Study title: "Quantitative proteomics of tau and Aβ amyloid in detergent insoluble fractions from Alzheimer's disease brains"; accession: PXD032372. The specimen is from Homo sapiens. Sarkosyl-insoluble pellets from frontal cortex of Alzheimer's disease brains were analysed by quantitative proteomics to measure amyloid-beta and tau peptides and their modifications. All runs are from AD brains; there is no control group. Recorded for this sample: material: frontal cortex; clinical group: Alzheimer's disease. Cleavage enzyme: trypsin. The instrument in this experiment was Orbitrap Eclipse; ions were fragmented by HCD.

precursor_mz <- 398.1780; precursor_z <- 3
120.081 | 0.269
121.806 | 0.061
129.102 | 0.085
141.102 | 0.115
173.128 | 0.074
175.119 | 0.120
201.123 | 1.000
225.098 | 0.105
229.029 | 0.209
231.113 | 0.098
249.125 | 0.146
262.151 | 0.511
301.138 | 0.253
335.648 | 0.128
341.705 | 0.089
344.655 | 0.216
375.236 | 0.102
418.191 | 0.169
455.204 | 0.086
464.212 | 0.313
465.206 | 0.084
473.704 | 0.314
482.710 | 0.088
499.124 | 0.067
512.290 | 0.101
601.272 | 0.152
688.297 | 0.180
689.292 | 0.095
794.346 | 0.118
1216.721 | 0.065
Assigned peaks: 201.12 a2, 262.15 y2, 473.70 y8-H2O++, 464.21 y4, 120.08 F immonium, 301.14 y5++, 344.66 y6++, 688.30 y6, 418.19 y7++, 601.27 y5, 335.65 y6-H2O++, 175.12 y1, 225.10 SH internal, 482.71 y8++
Leading candidate: DLEFSHSDSR
How sure: very high, 99%
Molecular formula: C49H73N15O20; Precursor error: -2.9 ppm; Share of listed intensity explained: 71%; Backbone bonds with an ion: 7 of 9; Protein: SURP and G-patch domain-containing protein 2 (SUGP2, Q8IX01); Position in protein: 110-119; Species: Homo sapiens; Stretches of unproven order: D1-L2, S7-D8